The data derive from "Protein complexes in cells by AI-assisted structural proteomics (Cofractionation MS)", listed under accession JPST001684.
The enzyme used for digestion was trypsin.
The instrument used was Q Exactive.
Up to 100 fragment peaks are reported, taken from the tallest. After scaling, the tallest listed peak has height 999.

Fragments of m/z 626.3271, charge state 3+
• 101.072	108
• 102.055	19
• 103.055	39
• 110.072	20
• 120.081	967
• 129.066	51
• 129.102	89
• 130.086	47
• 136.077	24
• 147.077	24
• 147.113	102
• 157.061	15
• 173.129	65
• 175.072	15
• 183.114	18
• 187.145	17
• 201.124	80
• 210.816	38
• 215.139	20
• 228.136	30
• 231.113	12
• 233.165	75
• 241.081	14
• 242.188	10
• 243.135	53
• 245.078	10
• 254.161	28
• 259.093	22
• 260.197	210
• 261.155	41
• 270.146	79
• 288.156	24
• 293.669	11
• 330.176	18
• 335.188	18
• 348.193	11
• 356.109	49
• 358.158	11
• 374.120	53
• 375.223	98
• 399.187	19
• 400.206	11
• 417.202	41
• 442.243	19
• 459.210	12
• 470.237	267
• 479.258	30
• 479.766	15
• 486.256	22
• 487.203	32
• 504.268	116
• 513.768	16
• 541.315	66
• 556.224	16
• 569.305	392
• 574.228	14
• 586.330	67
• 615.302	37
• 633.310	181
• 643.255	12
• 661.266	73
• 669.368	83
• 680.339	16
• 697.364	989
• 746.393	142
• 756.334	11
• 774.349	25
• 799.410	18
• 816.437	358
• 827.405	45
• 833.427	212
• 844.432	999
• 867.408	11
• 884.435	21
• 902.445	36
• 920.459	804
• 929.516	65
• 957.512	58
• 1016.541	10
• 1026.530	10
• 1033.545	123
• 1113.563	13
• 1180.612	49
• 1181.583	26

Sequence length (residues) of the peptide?
16 residues.

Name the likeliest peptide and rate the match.
  RPSEVQFISSLEEDLK (99%)

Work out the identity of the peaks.
147.113,y1
260.197,y2
375.223,y3
504.268,y4
633.310,y5
746.393,y6
833.427,y7
920.459,y8
1033.545,y9
1180.612,y10
254.161,b2
470.237,b4
569.305,b5
697.364,b6
844.432,b7
957.512,b8
479.258,b8++
129.102,y1-H2O
130.086,y1-NH3
242.188,y2-H2O
486.256,y4-H2O
615.302,y5-H2O
902.445,y8-H2O
680.339,b6-NH3
827.405,b7-NH3
1026.530,b9-H2O
513.768,b9-H2O++
1113.563,b10-H2O
442.243,a4
669.368,a6
816.437,a7
929.516,a8
147.077,SS-CO internal
157.061,SS-H2O internal
173.129,IS-CO internal
175.072,SS internal
183.114,IS-H2O internal
201.124,IS internal
215.139,LE-CO internal
228.136,VQ internal
241.081,EE-H2O internal
243.135,LE internal
245.078,ED internal
259.093,EE internal
270.146,ISS-H2O internal
288.156,ISS internal
348.193,FIS internal
356.109,EED-H2O internal
374.120,EED internal
459.210,SLEE internal
487.203,LEED internal
101.072,Imm-Q
102.055,Imm-E
120.081,Imm-F